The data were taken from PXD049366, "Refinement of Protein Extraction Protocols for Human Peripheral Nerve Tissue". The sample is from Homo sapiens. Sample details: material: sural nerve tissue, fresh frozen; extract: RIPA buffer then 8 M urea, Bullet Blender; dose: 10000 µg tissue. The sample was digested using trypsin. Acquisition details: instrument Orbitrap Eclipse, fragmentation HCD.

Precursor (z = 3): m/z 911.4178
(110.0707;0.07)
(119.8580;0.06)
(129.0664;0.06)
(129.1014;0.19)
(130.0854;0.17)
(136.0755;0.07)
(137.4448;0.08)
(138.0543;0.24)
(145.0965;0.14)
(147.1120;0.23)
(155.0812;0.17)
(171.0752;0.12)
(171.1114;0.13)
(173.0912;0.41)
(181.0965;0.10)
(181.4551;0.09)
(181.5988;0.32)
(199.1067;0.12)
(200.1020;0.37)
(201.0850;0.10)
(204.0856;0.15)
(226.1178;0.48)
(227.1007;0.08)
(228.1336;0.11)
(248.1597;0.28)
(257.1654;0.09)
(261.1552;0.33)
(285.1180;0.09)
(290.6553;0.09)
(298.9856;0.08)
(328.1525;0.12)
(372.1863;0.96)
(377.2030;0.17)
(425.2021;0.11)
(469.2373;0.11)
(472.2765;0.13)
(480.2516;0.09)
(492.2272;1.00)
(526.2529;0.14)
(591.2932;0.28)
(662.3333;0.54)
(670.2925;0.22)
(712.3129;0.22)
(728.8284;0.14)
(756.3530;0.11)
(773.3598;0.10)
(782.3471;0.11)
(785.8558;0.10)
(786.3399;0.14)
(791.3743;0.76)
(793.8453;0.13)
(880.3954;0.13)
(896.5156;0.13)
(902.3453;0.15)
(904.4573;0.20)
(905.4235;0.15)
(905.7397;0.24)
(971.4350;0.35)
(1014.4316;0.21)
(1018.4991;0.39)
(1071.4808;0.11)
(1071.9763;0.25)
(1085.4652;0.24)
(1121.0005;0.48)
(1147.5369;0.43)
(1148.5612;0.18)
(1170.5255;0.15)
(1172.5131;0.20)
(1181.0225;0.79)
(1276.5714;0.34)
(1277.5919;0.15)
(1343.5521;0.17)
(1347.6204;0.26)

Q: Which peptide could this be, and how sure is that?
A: ATAQPPTETGESSQAEENIEAVDETK - confident, 99%

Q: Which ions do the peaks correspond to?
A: 147.1120 (y1+) | 248.1597 (y2+) | 377.2030 (y3+) | 492.2272 (y4+) | 591.2932 (y5+) | 662.3333 (y6+) | 791.3743 (y7+) | 904.4573 (y8+) | 1018.4991 (y9+) | 1147.5369 (y10+) | 1276.5714 (y11+) | 1347.6204 (y12+) | 1181.0225 (y22++) | 173.0912 (b2+) | 372.1863 (b4+) | 469.2373 (b5+) | 1170.5255 (b12+) | 129.1014 (y1-H2O+) | 130.0854 (y1-NH3+) | 773.3598 (y7-H2O+) | 1172.5131 (y22-NH3++) | 155.0812 (b2-H2O+) | 226.1178 (b3-H2O+) | 880.3954 (b9-NH3+) | 145.0965 (a2+) | 905.7397 (p-NH3+++) | 171.1114 (int AV) | 181.0965 (int PT-H2O) | 199.1067 (int PT) | 200.1020 (int AQ) | 201.0850 (int AE) | 228.1336 (int NI) | 425.2021 (int PPTE)

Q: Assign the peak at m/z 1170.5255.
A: m/z 1170.5255 = b12+; the first 12 residues (ATAQPPTETGES), charge 1+.

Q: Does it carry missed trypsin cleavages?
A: None were missed.

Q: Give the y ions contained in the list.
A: y1, y2, y3, y4, y5, y6, y7, y8, y9, y10, y11, y12 and y22.

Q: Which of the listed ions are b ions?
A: b2, b4, b5 and b12.